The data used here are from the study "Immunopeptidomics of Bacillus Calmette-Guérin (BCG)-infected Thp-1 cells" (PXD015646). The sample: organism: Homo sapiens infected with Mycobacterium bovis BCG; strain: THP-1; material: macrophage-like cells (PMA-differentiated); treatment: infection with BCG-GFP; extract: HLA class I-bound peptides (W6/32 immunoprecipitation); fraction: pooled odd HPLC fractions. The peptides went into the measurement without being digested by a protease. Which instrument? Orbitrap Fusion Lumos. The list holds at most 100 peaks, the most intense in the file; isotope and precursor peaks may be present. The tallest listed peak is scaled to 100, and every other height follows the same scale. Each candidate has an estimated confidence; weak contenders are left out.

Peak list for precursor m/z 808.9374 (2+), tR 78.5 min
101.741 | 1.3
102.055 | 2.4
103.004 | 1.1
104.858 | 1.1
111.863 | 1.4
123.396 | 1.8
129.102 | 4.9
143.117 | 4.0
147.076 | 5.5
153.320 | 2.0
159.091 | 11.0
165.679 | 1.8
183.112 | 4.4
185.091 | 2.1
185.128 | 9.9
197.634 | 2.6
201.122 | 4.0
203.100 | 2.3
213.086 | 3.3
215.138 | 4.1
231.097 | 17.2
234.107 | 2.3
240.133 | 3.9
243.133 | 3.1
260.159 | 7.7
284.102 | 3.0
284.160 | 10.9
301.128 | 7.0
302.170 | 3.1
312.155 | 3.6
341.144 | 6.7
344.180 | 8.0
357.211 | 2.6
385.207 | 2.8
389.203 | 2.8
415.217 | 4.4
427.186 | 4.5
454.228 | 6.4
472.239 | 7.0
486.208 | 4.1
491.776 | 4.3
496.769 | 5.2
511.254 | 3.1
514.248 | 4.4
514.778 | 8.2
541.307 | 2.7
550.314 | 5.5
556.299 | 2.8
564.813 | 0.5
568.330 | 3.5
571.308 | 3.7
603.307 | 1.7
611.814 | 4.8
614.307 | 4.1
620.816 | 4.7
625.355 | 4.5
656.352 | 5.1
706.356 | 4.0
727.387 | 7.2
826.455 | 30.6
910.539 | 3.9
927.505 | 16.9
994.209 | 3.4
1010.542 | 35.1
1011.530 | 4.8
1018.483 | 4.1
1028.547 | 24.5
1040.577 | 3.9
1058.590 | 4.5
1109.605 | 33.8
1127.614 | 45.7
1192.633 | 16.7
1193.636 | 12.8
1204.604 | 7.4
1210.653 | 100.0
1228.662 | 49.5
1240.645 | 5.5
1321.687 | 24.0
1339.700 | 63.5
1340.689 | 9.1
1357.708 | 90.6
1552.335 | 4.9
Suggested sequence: WNGQKLVTTVTEIAG
Reliability: near certain, 99%
Mass error: +2.0 ppm
Bonds covered: 11 of 14
Measured neutral mass: 1615.860 Da
Stretches of unproven order: W1-N2, G3-Q4, A14-G15
Peaks accounted for: y2 at 147.076, y3 at 260.159, y4 at 389.203, b2 at 301.128, b4 at 486.208, b5 at 614.307, b6 at 727.387, b7 at 826.455, b8 at 927.505, b9 at 1028.547, b9^2 at 514.778, b10 at 1127.614, b11 at 1228.662, b12 at 1357.708, y5-H2O at 472.239, y6-H2O at 571.308, b2-NH3 at 284.102, b9-H2O at 1010.542, b9-NH3 at 1011.530, b10-H2O at 1109.605, b11-H2O at 1210.653, b12-H2O at 1339.700, internal VT-H2O at 183.112, internal TT-H2O at 185.091, internal IA at 185.128, internal VT at 201.122, internal TT at 203.100, internal TE-H2O at 213.086, internal EI-CO at 215.138, internal TE at 231.097, internal EI at 243.133, internal VTT-H2O at 284.160, internal VTT at 302.170, internal TEI at 344.180, internal TEIA at 415.217, imm(E) at 102.055, imm(W) at 159.091